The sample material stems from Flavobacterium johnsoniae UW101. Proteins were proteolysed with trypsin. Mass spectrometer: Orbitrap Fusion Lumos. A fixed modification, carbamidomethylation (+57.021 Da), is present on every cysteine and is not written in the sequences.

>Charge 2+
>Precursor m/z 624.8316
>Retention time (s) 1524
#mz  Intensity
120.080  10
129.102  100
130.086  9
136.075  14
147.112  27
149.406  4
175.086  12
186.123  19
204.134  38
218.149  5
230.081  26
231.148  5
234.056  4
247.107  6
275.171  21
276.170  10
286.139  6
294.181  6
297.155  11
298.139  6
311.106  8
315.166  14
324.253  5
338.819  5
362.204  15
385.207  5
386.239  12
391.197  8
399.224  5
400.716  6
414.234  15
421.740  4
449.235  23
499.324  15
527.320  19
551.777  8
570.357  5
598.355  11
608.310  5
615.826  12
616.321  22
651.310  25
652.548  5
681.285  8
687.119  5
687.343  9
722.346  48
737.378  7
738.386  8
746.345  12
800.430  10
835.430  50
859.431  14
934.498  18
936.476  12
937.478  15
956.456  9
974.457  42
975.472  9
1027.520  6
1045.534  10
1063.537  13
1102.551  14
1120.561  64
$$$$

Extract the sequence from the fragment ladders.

The precursor ion at m/z 624.8316 carries charge 2+, so its neutral mass is 1247.649 Da.

y ladder from the C-terminus, baseline water + proton = 19.018:
y1 147.112: +128.094 = K
y2 204.134: +57.022 = G
y3 275.171: +71.037 = A
y4 362.204: +87.033 = S
y5 449.235: +87.031 = S
y(n) 651.310: +202.075 = a gap that could be A + M, or D + S
y(n) 722.346: +71.036 = A
y(n) 835.430: +113.084 = L/I
y(n) 934.498: +99.068 = V
y(n) 1063.537: +129.039 = E
y(n) 1120.561: +57.024 = G
Taking the last y ion from MH+ leaves 128.09 = K

b ladder, starting at 1.007 for a proton, read from the N-terminus:
b2 186.123: +185.116 = a gap that could be G + K
b3 315.166: +129.043 = E
b4 414.234: +99.068 = V
b5 527.320: +113.086 = L/I
b6 598.355: +71.035 = A
b(n) 800.430: +202.075 = a gap that could be A + M, or D + S
b(n) 1045.534: +245.104 = an unread stretch
b(n) 1102.551: +57.017 = G
From the end of the b ladder to the whole peptide (MH+, less water): 128.09 = K

From these steps alone: KGEVLA[202.075 Da]SSAGK. Each L may be isoleucine.

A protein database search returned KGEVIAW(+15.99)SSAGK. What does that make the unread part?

202.075 Da is W(+15.99), whose residues add up to 202.074.
Its calculated mass is 1247.651 Da, and the precursor gives 1247.649.

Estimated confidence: fairly high
Explained peaks: 129.102 y1-H2O, 130.086 y1-NH3, 147.112 y1, 186.123 b2, 204.134 y2, 275.171 y3, 286.139 int GEV, 297.155 b3-H2O, 298.139 b3-NH3, 315.166 b3, 362.204 y4, 386.239 a4, 399.224 int GEVI, 400.716 b7++, 414.234 b4, 449.235 y5, 499.324 a5, 527.320 b5, 551.777 b11++, 570.357 a6, 598.355 b6, 615.826 precursor-H2O++, 616.321 precursor-NH3++, 651.310 y6, 722.346 y7, 800.430 b7, 835.430 y8, 934.498 y9, 1027.520 b10-H2O, 1045.534 b10, 1063.537 y10, 1102.551 b11, 1120.561 y11